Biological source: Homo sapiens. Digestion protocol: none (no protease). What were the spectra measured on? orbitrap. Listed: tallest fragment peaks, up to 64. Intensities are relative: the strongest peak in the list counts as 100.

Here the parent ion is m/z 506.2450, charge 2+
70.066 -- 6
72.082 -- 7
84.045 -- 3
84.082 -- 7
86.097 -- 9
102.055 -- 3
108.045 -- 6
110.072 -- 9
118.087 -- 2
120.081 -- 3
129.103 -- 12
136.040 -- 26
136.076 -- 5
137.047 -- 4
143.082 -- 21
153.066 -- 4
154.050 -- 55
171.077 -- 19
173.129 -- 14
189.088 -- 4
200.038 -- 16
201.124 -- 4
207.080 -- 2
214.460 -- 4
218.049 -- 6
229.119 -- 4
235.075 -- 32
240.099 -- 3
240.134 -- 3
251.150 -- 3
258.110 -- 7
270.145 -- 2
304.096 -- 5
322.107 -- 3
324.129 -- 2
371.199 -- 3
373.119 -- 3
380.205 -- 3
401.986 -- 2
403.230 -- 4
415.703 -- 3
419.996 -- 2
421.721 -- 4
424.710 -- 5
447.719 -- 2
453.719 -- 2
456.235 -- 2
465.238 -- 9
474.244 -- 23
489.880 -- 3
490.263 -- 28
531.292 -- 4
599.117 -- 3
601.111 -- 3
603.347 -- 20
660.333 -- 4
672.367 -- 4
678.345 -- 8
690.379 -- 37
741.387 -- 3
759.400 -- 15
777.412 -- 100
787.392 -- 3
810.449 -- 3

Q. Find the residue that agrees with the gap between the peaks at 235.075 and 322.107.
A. Delta = 87.032; match: serine (S) (residue mass 87.032).

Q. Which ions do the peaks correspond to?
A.
  118.09 y1 +V
  403.23 y3 +RE
  490.26 y4 +S
  603.35 y5 +L
  690.38 y6 +S
  777.41 y7 +S
  235.08 b2 +SM(+15.99)
  322.11 b3 +S
  229.12 y2-H2O
  672.37 y6-H2O
  759.40 y7-H2O
  380.21 y7-H2O++
  453.72 y8-H2O++
  171.08 b2-CH4SO
  258.11 b3-CH4SO
  304.10 b3-H2O
  207.08 a2
  474.24 precursor-CH4SO++
  173.13 int SL-CO
  201.12 int SL
  72.08 immonium V
  84.05 immonium E-H2O
  86.10 immonium L/I
  102.06 immonium E

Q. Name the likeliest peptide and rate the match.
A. SM(+15.99)SSLSREV
Match probability: 99%

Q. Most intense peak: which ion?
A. The identity of the m/z 777.412 peak is y7: the last 7 residues (SSLSREV), charge 1+.

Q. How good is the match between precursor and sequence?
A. Calculated m/z 506.2424 implies an error of +5.1 ppm.

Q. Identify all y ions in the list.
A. y1, y3, y4, y5, y6 and y7.